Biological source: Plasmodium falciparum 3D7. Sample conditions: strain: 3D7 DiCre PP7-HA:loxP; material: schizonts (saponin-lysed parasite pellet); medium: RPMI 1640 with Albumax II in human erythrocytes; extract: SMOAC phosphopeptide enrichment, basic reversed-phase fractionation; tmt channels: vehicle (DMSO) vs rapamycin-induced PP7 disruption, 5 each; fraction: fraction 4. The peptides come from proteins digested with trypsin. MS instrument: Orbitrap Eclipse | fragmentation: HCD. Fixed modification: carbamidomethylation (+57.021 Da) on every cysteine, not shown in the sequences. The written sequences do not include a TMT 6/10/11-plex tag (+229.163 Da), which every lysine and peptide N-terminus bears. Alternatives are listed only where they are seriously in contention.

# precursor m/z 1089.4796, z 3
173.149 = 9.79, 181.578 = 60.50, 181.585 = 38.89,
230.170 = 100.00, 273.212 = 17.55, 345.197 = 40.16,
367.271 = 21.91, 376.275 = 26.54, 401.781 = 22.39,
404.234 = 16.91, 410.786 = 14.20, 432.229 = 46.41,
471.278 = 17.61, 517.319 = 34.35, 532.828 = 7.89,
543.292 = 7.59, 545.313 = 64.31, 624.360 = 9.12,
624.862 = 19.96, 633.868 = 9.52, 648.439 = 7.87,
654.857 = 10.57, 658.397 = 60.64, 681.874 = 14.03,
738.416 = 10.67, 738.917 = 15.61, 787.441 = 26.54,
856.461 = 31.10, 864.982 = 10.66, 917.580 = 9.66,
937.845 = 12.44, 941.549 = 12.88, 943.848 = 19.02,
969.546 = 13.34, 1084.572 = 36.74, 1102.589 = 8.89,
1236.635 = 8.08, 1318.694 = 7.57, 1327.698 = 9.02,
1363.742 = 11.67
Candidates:
* DSLLES[+79.9663]IDM[+15.9949]S[+79.9663]VLDS[+79.9663]NFDS[+79.9663]KK, low
* DSILES[+79.9663]IDM[+15.9949]S[+79.9663]VLDS[+79.9663]NFDS[+79.9663]KK, low
Neutral mass: 3265.417 Da
Peaks accounted for for the leading candidate:
173.149 = 9.79 <?>, 181.578 = 60.50 <?>, 181.585 = 38.89 <?>,
230.170 = 100.00 <whole tag>, 273.212 = 17.55 <?>, 345.197 = 40.16 <b1>,
367.271 = 21.91 <y2^2>, 376.275 = 26.54 <y1>, 401.781 = 22.39 <y3-H3PO4^2>,
404.234 = 16.91 <a2>, 410.786 = 14.20 <?>, 432.229 = 46.41 <b2>,
471.278 = 17.61 <?>, 517.319 = 34.35 <a3>, 532.828 = 7.89 <y5-H3PO4^2>,
543.292 = 7.59 <?>, 545.313 = 64.31 <b3>, 624.360 = 9.12 <?>,
624.862 = 19.96 <?>, 633.868 = 9.52 <?>, 648.439 = 7.87 <?>,
654.857 = 10.57 <?>, 658.397 = 60.64 <b4>, 681.874 = 14.03 <?>,
738.416 = 10.67 <?>, 738.917 = 15.61 <?>, 787.441 = 26.54 <b5>,
856.461 = 31.10 <b6-H3PO4>, 864.982 = 10.66 <?>, 917.580 = 9.66 <y4-H3PO4>,
937.845 = 12.44 <?>, 941.549 = 12.88 <?>, 943.848 = 19.02 <?>,
969.546 = 13.34 <b7-H3PO4>, 1084.572 = 36.74 <b8-H3PO4>, 1102.589 = 8.89 <?>,
1236.635 = 8.08 <?>, 1318.694 = 7.57 <?>, 1327.698 = 9.02 <?>,
1363.742 = 11.67 <?>